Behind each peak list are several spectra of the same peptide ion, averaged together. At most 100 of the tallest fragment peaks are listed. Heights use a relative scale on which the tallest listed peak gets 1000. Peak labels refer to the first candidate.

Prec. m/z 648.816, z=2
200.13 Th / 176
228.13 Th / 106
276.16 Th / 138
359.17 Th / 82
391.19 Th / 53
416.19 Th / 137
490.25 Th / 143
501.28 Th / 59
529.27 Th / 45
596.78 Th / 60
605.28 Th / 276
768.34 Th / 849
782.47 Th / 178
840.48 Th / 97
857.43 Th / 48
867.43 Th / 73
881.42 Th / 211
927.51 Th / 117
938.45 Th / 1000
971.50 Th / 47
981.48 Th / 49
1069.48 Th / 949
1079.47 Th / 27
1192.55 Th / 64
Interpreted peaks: 200.13: a2+; 228.13: b2+; 276.16: y2+; 359.17: b3+; 391.19: y3+; 416.19: b4+; 490.25: y4+; 501.28: a5+; 529.27: b5+; 605.28: y5+; 768.34: y6+; 881.42: y7+; 938.45: y8+; 1069.48: y9+
Peptide: NIMGIYDVDTR (0.99)
Modifications: none
Elemental formula: C55H89N15O19S
Theoretical neutral mass: 1295.6180 Da
Order taken from the database: N1-I2, T10-R11

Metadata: Species: Zea mays. Fragmented by CID.